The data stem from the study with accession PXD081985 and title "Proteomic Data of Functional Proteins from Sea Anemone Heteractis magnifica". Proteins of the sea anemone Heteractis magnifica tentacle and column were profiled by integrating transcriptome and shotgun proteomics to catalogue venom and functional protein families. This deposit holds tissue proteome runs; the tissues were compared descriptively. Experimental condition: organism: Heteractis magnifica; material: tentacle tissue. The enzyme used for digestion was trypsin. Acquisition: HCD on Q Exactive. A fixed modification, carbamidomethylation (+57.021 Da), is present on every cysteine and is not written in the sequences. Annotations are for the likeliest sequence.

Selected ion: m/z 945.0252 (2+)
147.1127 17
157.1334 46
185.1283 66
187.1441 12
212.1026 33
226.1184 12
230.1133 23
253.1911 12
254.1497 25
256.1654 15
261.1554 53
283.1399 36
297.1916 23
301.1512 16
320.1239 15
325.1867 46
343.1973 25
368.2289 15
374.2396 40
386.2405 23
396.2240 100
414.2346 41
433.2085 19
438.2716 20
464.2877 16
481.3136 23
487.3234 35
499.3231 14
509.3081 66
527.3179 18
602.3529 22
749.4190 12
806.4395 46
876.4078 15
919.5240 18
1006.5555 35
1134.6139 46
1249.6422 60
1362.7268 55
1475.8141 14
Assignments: {"y1 +K": 147.11, "y2 +N": 261.16, "y3 +L": 374.24, "y4 +I": 487.32, "y5 +D": 602.35, "y6 +F": 749.42, "y7 +G": 806.44, "y8 +L": 919.52, "y9 +S": 1006.56, "y11 +GA": 1134.61, "y12 +D": 1249.64, "y13 +I": 1362.73, "y14 +I": 1475.81, "b2 +AL": 185.13, "b3 +A": 256.17, "b5 +GT": 414.23, "b6 +I": 527.32, "b5-H2O": 396.22, "b6-H2O": 509.31, "a2": 157.13, "a5": 386.24, "a6": 499.32, "internal AGT-H2O": 212.10, "internal AGT": 230.11, "internal GFD": 320.12, "internal LAGT": 343.20, "internal LGFD": 433.21}
Possible identities:
  ALAGTIIDGASLGFDILNK (99%)
PTMs: none
Theoretical neutral mass: 1888.0306 Da
Mass error: +2.8 ppm